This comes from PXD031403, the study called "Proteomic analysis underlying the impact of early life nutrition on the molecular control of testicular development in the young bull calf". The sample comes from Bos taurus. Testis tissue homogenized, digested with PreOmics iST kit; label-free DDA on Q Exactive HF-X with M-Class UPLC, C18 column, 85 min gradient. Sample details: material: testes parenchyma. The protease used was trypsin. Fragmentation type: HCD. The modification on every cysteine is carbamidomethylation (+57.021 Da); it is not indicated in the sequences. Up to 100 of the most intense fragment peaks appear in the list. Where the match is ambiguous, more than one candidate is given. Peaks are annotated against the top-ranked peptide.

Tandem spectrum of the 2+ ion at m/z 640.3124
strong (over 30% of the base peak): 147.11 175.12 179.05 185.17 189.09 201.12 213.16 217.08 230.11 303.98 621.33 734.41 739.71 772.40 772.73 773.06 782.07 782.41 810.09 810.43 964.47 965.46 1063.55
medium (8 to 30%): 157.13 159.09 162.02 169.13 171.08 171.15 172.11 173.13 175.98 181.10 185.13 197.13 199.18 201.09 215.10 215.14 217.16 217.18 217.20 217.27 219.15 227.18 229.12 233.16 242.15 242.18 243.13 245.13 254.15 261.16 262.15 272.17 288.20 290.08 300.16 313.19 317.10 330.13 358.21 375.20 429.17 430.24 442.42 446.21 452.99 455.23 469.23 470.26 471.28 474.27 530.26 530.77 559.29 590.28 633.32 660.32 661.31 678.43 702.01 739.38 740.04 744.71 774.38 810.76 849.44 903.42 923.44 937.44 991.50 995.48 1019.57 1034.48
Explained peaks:
ion	m/z
y1	175.12
y3	375.20
y4	474.27
y5	621.33
y6	734.41
y7	849.44
y8	964.47
y9	1063.55
b2	217.08
a2	189.09
int(VAE)	300.16
int(VDD)	330.13
Candidates, best first: {"SEVDDLFVAER": 0.99}
Precursor mass error: +0.8 ppm
Matched intensity: 22%
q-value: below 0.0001
Observed mass: 1278.610 Da